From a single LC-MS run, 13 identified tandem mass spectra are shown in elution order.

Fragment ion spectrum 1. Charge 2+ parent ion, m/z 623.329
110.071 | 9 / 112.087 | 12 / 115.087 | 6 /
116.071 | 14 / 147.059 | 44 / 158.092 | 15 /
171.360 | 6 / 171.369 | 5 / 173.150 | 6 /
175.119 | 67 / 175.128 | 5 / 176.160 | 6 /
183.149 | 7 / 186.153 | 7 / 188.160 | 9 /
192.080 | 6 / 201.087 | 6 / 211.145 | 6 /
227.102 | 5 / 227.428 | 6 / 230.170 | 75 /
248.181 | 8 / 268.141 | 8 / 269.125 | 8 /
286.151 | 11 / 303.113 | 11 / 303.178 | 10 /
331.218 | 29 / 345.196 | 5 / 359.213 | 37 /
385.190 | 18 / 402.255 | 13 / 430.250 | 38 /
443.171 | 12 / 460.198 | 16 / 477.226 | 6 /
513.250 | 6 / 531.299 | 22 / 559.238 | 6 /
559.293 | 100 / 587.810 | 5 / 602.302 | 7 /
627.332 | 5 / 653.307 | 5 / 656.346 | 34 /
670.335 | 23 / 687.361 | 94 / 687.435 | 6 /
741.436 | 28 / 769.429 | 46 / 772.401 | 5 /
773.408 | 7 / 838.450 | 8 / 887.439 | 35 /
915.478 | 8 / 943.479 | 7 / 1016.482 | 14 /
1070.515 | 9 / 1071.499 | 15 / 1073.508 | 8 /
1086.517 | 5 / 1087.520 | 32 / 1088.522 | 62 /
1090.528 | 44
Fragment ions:
Imm-R-NH3: 112.09
y1-NH3: 158.09
y1: 175.12
int. PL-CO: 183.15
int. AE: 201.09
int. PL: 211.15
int. EP: 227.10
intact tag: 230.17
y2-NH3: 286.15
int. C[+71.0371]Q: 303.11
y2: 303.18
a1: 331.22
b1: 359.21
int. PLC[+71.0371]: 385.19
a2: 402.26
b2: 430.25
y3-NH3: 460.20
y3: 477.23
int. PLC[+71.0371]Q: 513.25
a3: 531.30
b3: 559.29
b4: 656.35
y5-NH3: 670.34
y5: 687.36
a5: 741.44
b5: 769.43
y7: 887.44
a6: 915.48
b6: 943.48
Likeliest peptide: [+229.1629]-EAEPLC[+71.0371]QR (fairly confident, 90%)

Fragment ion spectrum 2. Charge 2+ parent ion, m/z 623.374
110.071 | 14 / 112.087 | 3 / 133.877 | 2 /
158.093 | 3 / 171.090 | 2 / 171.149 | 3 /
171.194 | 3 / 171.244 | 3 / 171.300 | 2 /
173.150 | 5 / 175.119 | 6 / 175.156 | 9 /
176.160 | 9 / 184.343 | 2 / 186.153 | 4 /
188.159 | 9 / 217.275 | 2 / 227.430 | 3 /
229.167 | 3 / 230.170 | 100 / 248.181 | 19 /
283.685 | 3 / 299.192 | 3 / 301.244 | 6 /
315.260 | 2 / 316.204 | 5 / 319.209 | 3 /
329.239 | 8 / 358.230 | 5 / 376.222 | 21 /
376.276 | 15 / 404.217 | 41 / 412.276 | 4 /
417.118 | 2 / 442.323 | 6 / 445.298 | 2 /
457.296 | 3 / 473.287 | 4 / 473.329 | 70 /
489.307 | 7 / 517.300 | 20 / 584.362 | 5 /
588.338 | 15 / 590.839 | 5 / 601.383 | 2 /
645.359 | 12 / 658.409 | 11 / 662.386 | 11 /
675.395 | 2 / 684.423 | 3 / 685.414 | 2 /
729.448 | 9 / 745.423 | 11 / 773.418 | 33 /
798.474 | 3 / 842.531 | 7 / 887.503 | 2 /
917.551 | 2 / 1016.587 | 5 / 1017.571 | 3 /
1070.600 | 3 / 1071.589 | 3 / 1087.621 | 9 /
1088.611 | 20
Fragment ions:
intact tag: 230.17
a1: 376.22
y1: 376.28
b1: 404.22
y2: 473.33
a2: 489.31
b2: 517.30
y3-NH3: 584.36
b3: 588.34
y3: 601.38
b4: 645.36
y4: 658.41
y5: 729.45
a5: 745.42
b5: 773.42
y6: 842.53
Likeliest peptide: [+229.1629]-C[+71.0371]LAGQPK[+229.1629] (fairly confident, 90%)

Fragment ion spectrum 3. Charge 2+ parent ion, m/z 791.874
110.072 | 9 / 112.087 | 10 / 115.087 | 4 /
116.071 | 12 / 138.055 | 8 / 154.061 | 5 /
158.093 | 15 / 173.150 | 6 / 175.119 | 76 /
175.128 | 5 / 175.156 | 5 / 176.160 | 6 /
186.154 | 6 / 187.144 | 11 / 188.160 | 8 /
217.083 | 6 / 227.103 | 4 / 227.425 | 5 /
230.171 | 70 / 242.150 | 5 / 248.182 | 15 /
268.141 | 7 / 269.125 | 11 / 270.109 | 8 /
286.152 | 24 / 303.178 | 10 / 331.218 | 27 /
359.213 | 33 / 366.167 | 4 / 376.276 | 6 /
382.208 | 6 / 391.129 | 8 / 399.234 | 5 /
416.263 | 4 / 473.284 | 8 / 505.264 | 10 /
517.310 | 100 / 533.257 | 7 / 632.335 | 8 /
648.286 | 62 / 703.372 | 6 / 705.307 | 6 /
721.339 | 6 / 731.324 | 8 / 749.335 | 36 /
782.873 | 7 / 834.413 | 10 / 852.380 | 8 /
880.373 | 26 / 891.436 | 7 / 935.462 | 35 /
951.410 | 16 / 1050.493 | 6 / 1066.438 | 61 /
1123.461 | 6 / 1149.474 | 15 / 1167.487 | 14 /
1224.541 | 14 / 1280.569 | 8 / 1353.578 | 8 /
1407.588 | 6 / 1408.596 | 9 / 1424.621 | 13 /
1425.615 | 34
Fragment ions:
Imm-R-NH3: 112.09
y1-NH3: 158.09
y1: 175.12
int. DT: 217.08
intact tag: 230.17
int. LQ: 242.15
y2-NH3: 286.15
y2: 303.18
a1: 331.22
b1: 359.21
int. C[+71.0371]DT: 391.13
y3-NH3: 399.23
y3: 416.26
a2: 505.26
y4: 517.31
b2: 533.26
y5: 632.34
b3: 648.29
y6: 703.37
a4: 721.34
b4-H2O: 731.32
b4: 749.34
parent-H2O^2: 782.87
y7: 834.41
a5: 852.38
b5: 880.37
y8: 935.46
b6: 951.41
y9: 1050.49
b7: 1066.44
b8-H2O: 1149.47
b8: 1167.49
y10: 1224.54
b9: 1280.57
Likeliest peptide: [+229.1629]-EC[+71.0371]DTMADTLQR (fairly confident, 90%)

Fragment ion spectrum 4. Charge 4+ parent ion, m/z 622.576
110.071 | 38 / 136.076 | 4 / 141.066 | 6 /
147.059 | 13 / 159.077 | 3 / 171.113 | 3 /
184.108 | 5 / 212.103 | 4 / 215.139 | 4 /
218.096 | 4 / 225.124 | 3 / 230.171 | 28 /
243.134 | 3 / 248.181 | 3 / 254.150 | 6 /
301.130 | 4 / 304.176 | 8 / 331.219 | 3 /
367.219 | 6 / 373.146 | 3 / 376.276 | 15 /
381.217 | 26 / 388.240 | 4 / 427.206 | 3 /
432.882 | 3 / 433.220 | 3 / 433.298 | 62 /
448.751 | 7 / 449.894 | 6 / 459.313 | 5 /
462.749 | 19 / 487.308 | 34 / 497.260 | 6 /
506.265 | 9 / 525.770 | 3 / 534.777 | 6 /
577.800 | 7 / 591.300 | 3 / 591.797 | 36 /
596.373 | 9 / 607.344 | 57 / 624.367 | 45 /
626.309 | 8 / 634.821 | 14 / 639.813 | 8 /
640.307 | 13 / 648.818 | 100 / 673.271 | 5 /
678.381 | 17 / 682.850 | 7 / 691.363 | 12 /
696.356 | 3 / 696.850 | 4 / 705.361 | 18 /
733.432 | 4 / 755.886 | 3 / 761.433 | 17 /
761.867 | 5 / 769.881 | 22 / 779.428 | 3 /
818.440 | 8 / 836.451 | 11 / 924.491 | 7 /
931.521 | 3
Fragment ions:
Imm-H: 110.07
Imm-Y: 136.08
int. GT-H2O: 141.07
int. GT: 159.08
int. LG: 171.11
int. IE-CO: 215.14
int. IE-H2O: 225.12
intact tag: 230.17
int. IE: 243.13
int. HY: 301.13
y3^2: 304.18
b1: 331.22
int. SGNN: 373.15
y1: 376.28
b5^2: 381.22
b2: 388.24
b10^3: 432.88
b10^3 isotope: 433.22
y2: 433.30
a3: 459.31
b6^2: 462.75
b3: 487.31
b7-H2O^2: 497.26
b7^2: 506.27
b8-H2O^2: 525.77
b8^2: 534.78
b9^2: 591.80
a4: 596.37
y3: 607.34
b4: 624.37
b10-H2O^2: 639.81
b10-NH3^2: 640.31
b10^2: 648.82
y4: 678.38
b11-H2O^2: 696.36
b11-NH3^2: 696.85
b11^2: 705.36
a5: 733.43
b5: 761.43
b12^2: 769.88
y5: 779.43
y6-H2O: 818.44
y6: 836.45
b6: 924.49
y7-H2O: 931.52
Likeliest peptide: [+229.1629]-TGVHHYSGNNIELGTAC[+71.0371]GK[+229.1629] (fairly confident, 90%)

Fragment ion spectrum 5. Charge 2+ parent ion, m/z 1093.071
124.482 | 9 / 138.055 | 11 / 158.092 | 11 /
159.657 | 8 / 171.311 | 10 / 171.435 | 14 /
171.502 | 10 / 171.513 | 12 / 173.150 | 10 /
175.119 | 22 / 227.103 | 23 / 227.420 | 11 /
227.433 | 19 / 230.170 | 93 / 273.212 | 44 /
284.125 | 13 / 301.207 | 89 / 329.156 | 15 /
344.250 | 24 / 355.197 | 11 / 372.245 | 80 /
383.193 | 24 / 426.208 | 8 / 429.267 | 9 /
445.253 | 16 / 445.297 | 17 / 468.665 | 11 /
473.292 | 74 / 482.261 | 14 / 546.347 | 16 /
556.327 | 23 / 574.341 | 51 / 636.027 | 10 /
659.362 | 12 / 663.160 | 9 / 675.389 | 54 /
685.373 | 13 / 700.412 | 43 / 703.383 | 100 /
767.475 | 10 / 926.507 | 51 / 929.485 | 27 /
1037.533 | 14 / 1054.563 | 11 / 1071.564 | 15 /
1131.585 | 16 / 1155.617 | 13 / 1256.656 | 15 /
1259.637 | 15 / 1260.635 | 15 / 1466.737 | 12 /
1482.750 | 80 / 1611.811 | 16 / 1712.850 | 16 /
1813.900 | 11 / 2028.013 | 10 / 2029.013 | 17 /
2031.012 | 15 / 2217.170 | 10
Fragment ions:
y1-NH3: 158.09
y1: 175.12
int. EP: 227.10
intact tag: 230.17
a1: 273.21
int. PEG: 284.13
b1: 301.21
y3-NH3: 329.16
a2: 344.25
b2: 372.25
int. PEGV: 383.19
y4: 445.25
a3: 445.30
b3: 473.29
int. PEGVV: 482.26
a4: 546.35
b4-H2O: 556.33
b4: 574.34
a5: 675.39
b5-H2O: 685.37
y7: 700.41
b5: 703.38
y9: 926.51
b7: 929.49
y10-NH3: 1037.53
y10: 1054.56
b9: 1131.59
y11: 1155.62
y12: 1256.66
b10: 1259.64
b10 isotope: 1260.64
y14: 1482.75
y15: 1611.81
y16: 1712.85
y17: 1813.90
Likeliest peptide: [+229.1629]-AATTEPETTQPEGVVVNGR (confident, 99%)

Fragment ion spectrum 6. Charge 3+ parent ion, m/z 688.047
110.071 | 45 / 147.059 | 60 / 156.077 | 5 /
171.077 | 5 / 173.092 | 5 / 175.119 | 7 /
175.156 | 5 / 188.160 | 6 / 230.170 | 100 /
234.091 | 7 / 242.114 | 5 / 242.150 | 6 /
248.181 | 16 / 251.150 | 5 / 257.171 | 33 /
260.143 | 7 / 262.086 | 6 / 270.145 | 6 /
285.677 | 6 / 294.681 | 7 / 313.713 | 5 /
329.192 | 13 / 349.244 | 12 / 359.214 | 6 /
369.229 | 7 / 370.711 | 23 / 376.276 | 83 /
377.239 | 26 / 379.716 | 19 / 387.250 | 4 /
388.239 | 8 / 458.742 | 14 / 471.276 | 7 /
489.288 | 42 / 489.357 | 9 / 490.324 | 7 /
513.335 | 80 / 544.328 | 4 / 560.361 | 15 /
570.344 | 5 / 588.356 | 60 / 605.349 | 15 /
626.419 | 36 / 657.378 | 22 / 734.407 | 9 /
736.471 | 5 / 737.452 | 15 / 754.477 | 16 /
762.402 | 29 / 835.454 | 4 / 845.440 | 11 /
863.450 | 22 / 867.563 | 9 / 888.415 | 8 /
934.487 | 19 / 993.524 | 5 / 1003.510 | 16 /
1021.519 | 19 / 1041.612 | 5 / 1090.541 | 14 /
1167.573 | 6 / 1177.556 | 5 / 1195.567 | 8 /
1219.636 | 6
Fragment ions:
Imm-H: 110.07
int. TA: 173.09
intact tag: 230.17
int. SC[+71.0371]-CO: 234.09
int. LQ: 242.15
int. LH: 251.15
y2^2: 257.17
int. SC[+71.0371]: 262.09
y3^2: 313.71
y4-NH3^2: 369.23
y1: 376.28
b2: 388.24
b3-H2O: 471.28
b3: 489.29
y2: 513.34
a4: 560.36
b4-H2O: 570.34
b4: 588.36
y3: 626.42
a5: 734.41
y4-H2O: 736.47
y4-NH3: 737.45
y4: 754.48
b5: 762.40
a6: 835.45
b6-H2O: 845.44
b6: 863.45
y5: 867.56
b7: 934.49
a8: 993.52
b8-H2O: 1003.51
b8: 1021.52
y6: 1041.61
a9: 1167.57
b9-H2O: 1177.56
b9: 1195.57
Likeliest peptide: [+229.1629]-GTTVC[+71.0371]TASC[+71.0371]LQLHK[+229.1629] (fairly confident, 90%)

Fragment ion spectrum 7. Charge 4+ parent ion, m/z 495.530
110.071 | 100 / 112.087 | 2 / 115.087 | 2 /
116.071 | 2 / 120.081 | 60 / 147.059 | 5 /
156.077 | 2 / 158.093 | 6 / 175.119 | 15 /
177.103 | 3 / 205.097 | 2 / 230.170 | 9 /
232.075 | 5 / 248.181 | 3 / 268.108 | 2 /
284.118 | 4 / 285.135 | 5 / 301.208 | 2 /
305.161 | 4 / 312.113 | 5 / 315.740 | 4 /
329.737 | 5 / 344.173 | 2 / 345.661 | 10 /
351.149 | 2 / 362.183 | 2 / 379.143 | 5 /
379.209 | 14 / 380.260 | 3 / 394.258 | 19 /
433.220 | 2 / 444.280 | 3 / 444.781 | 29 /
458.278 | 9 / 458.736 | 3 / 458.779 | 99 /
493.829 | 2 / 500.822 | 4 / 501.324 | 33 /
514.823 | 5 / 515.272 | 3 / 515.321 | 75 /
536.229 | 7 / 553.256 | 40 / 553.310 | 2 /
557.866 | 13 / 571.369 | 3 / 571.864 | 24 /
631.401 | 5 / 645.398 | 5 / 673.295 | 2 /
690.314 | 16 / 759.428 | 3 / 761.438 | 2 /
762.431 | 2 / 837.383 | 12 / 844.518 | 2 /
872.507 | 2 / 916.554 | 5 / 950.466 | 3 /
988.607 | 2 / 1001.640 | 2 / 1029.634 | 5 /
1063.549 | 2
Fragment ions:
Imm-H: 110.07
Imm-R-NH3: 112.09
Imm-F: 120.08
y1-NH3: 158.09
y1: 175.12
int. GF-CO: 177.10
int. GF: 205.10
intact tag: 230.17
int. C[+71.0371]G: 232.08
int. HC[+71.0371]-CO: 284.12
int. FH: 285.14
b1: 301.21
y2-NH3: 305.16
int. HC[+71.0371]: 312.11
b2^2: 329.74
y5^2: 345.66
y3-NH3: 362.18
int. C[+71.0371]GF: 379.14
y3: 379.21
b3^2: 394.26
b4^2: 458.78
b5^2: 515.32
y4-NH3: 536.23
y4: 553.26
b10^3: 553.31
b6^2: 571.86
b7^2: 645.40
y5: 690.31
y6: 837.38
b4: 916.55
y7: 950.47
a5: 1001.64
b5: 1029.63
y8: 1063.55
Likeliest peptide: [+229.1629]-AK[+229.1629]EELIFHC[+71.0371]GFR (fairly confident, 90%)

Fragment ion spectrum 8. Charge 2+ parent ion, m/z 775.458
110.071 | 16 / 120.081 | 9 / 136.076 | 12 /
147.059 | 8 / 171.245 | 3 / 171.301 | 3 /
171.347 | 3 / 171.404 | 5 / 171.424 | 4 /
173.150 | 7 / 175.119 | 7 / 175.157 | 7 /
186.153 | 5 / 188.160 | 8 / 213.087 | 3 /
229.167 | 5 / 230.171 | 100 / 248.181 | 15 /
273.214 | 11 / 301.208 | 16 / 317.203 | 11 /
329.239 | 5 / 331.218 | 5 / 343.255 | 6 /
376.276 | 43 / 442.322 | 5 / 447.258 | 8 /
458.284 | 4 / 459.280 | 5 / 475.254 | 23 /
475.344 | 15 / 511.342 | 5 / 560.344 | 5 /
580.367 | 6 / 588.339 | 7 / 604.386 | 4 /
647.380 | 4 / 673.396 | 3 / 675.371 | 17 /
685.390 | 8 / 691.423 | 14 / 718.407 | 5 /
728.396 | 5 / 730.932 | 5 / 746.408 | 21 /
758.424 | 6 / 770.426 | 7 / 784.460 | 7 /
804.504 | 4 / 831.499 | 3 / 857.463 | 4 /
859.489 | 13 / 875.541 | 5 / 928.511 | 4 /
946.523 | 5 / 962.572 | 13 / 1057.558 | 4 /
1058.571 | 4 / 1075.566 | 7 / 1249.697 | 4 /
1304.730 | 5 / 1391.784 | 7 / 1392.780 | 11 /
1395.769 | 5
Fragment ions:
intact tag: 230.17
a1: 273.21
b1: 301.21
y1: 376.28
a2: 447.26
b2: 475.25
y2: 475.34
a3: 560.34
b3: 588.34
y3: 604.39
a4: 647.38
b4: 675.37
y4: 691.42
b5-H2O: 728.40
b5: 746.41
y5: 804.50
a6: 831.50
b6: 859.49
y6: 875.54
b7-H2O: 928.51
b7: 946.52
y7: 962.57
b8-H2O: 1057.56
b8: 1075.57
y9: 1249.70
Likeliest peptide: [+229.1629]-AC[+71.0371]LSALSEVK[+229.1629] (fairly confident, 90%)

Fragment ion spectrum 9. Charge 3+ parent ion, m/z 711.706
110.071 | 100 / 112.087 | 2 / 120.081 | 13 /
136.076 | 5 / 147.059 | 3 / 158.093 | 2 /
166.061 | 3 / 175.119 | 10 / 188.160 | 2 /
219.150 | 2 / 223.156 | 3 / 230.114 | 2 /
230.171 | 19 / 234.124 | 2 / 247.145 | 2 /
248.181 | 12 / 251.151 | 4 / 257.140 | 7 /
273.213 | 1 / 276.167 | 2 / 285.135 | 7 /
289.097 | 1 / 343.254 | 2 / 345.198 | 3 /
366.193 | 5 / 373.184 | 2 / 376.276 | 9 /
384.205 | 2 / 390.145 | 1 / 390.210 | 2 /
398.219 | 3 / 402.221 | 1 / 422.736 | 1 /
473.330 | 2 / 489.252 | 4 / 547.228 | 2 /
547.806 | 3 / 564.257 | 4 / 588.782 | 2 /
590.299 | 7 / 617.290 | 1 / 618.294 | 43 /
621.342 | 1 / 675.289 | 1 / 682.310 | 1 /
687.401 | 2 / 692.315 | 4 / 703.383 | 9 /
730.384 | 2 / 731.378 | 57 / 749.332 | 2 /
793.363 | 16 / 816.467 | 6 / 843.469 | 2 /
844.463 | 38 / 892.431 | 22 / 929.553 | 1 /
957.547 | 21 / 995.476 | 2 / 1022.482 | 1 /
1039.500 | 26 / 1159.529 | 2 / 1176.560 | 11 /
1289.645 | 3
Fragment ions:
Imm-H: 110.07
Imm-R-NH3: 112.09
Imm-F: 120.08
y1-NH3: 158.09
y1: 175.12
int. FV-CO: 219.15
int. LH-CO: 223.16
int. TQ: 230.11
intact tag: 230.17
int. FV: 247.15
int. LH: 251.15
int. HF-CO: 257.14
y2: 276.17
int. HF: 285.14
int. C[+71.0371]N: 289.10
b1: 345.20
y3-NH3: 373.18
b2-H2O: 384.21
int. C[+71.0371]NT: 390.15
y3: 390.21
int. LHF: 398.22
b2: 402.22
b3: 489.25
y4-NH3: 547.23
b8^2: 547.81
y4: 564.26
y9^2: 588.78
a4: 590.30
b4: 618.29
b9^2: 621.34
y5-NH3: 675.29
y5: 692.32
a5: 703.38
b5: 731.38
y6: 793.36
a6: 816.47
b6: 844.46
y7: 892.43
a7: 929.55
b7: 957.55
y8-NH3: 1022.48
y8: 1039.50
y9-NH3: 1159.53
y9: 1176.56
y10: 1289.65
Likeliest peptide: [+229.1629]-DGSELILHFVTQC[+71.0371]NTR (fairly confident, 90%)

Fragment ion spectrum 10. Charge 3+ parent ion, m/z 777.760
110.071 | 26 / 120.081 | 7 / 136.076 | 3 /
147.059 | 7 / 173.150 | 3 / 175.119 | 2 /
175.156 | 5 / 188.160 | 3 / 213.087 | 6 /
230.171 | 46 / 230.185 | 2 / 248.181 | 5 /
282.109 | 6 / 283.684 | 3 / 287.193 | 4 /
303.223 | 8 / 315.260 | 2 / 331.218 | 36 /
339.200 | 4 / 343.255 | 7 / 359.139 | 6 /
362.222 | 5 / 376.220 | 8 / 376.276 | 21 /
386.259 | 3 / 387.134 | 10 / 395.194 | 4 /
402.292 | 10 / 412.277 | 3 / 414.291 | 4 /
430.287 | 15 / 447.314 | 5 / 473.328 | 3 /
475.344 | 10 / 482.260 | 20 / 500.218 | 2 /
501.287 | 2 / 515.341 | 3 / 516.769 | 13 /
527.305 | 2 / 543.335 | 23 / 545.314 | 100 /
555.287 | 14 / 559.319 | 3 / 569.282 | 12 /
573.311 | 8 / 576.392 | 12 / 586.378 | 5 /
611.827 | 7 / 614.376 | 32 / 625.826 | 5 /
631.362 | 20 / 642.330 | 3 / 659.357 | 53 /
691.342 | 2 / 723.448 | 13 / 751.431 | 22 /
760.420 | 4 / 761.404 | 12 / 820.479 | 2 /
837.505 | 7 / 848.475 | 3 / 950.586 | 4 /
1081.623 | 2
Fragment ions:
Imm-H: 110.07
Imm-F: 120.08
intact tag: 230.17
a1: 315.26
b1: 343.26
b5^2: 376.22
y1: 376.28
int. PDC[+71.0371]: 387.13
b2: 414.29
y2: 475.34
b7^2: 482.26
int. PDC[+71.0371]L: 500.22
a3: 515.34
b3: 543.34
b8^2: 569.28
y3: 576.39
a4: 586.38
b4: 614.38
b9^2: 625.83
b10^2: 691.34
b5: 751.43
y5-NH3: 820.48
y5: 837.51
b6: 848.48
y6: 950.59
y7: 1081.62
Likeliest peptide: [+229.1629]-LAEAHPDC[+71.0371]LMLNFTVK[+229.1629] (fairly confident, 90%)

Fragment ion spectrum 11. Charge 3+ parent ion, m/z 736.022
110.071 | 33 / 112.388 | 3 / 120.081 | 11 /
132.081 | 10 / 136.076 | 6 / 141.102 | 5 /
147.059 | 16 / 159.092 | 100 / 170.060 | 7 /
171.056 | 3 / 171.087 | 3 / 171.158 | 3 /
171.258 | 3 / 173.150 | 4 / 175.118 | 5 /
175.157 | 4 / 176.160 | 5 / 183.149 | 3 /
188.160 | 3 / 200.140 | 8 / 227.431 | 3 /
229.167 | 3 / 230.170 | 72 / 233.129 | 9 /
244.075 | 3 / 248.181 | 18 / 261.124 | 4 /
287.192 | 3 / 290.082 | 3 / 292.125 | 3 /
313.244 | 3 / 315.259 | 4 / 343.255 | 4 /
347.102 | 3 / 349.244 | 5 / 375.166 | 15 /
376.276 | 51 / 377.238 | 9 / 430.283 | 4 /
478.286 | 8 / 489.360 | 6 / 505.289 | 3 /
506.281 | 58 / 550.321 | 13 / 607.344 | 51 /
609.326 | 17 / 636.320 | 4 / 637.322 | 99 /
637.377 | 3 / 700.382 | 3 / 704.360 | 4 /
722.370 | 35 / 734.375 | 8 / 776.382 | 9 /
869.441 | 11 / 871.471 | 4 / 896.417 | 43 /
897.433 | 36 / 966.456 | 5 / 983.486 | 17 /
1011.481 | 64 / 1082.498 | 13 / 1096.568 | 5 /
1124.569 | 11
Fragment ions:
Imm-F: 120.08
Imm-Y: 136.08
Imm-W: 159.09
intact tag: 230.17
int. PY-CO: 233.13
int. PY: 261.12
int. C[+71.0371]D: 290.08
int. C[+71.0371]DG: 347.10
a1: 349.24
int. PYN: 375.17
y1: 376.28
b1: 377.24
a2: 478.29
b2: 506.28
y2: 550.32
y3: 607.34
a3: 609.33
b3: 637.32
y4-H2O: 704.36
y4: 722.37
b4: 734.38
a5: 869.44
y5: 896.42
b5: 897.43
a6: 983.49
b6: 1011.48
y6: 1082.50
a7: 1096.57
b7: 1124.57
Likeliest peptide: [+229.1629]-FEMPYNIWC[+71.0371]DGC[+71.0371]K[+229.1629] (fairly confident, 90%)

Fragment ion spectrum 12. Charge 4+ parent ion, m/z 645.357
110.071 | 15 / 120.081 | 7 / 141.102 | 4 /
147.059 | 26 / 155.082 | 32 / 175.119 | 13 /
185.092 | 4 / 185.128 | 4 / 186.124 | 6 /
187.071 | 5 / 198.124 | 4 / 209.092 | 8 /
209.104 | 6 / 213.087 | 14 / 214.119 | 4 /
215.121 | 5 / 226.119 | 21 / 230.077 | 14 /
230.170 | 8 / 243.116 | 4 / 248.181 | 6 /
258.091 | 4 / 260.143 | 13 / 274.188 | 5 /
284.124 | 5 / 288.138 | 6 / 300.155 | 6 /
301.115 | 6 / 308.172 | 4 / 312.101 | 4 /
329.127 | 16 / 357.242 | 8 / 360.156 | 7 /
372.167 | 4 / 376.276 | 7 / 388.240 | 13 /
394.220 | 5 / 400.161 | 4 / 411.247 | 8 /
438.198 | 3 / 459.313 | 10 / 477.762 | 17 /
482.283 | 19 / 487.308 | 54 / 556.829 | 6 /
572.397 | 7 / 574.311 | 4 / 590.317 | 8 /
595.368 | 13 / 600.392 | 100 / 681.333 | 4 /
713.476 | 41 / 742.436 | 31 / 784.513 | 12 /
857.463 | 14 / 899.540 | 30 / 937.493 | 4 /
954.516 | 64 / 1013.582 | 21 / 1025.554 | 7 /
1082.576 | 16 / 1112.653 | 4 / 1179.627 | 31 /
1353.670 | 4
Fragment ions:
Imm-H: 110.07
Imm-F: 120.08
int. PG: 155.08
y1: 175.12
int. PD-CO: 185.09
int. LA: 185.13
int. NV-CO: 186.12
int. AD: 187.07
int. AH: 209.10
int. PD: 213.09
int. NV: 214.12
int. PGA: 226.12
int. DN: 230.08
intact tag: 230.17
int. IC[+71.0371]-CO: 260.14
y2: 274.19
int. APD: 284.12
int. IC[+71.0371]: 288.14
int. LAD: 300.16
int. ADN: 301.12
int. AHV: 308.17
int. C[+71.0371]PG: 329.13
int. PDF: 360.16
b2: 388.24
y3-NH3: 394.22
y3: 411.25
int. PGAPD: 438.20
a3: 459.31
y8^2: 477.76
y4: 482.28
b3: 487.31
a4: 572.40
y11^2: 590.32
y5: 595.37
b4: 600.39
int. PDFLAH: 681.33
b5: 713.48
y6: 742.44
b6: 784.51
y7: 857.46
b7: 899.54
y8-NH3: 937.49
y8: 954.52
b8: 1013.58
y9: 1025.55
y10: 1082.58
b9: 1112.65
y11: 1179.63
y12: 1353.67
Likeliest peptide: [+229.1629]-GTVLLADNVIC[+71.0371]PGAPDFLAHVR (fairly confident, 90%)

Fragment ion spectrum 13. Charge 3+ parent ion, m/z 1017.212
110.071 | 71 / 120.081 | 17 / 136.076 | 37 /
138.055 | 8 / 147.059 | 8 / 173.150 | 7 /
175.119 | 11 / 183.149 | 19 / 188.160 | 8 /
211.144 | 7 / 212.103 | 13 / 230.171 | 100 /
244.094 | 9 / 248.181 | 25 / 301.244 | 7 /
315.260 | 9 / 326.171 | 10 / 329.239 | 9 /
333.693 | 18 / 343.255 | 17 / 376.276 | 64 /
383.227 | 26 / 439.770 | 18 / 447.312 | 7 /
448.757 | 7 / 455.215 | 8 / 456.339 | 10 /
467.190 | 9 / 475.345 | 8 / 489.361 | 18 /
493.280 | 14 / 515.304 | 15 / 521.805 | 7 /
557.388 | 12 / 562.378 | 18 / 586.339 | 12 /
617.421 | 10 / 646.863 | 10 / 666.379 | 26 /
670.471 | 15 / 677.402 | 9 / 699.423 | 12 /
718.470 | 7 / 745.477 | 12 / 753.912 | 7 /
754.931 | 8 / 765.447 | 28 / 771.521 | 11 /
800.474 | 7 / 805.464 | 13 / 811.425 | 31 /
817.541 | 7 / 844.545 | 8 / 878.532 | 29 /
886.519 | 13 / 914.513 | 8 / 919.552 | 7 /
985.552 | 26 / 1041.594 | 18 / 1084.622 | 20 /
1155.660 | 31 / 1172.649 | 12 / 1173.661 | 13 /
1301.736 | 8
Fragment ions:
Imm-H: 110.07
Imm-Y: 136.08
intact tag: 230.17
int. PID: 326.17
b4^2: 333.69
y1: 376.28
b5^2: 383.23
b6^2: 439.77
int. EPID: 455.22
y2: 489.36
y3: 617.42
b4: 666.38
y4: 745.48
b5: 765.45
y5: 844.55
b6: 878.53
b7: 1041.59
Likeliest peptide: [+229.1629]-HGLEVIYMIEPIDEYC[+71.0371]VQQLK[+229.1629] (fairly confident, 90%)

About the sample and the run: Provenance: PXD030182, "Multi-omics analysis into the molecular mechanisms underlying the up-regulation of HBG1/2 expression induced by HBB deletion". The sample derives from Homo sapiens. Sample conditions: strain: HUDEP2; material: cells; mixed conditions: wild type and HBB knockout. The sample was digested using trypsin. Instrument: LTQ Orbitrap (fragmentation by HCD).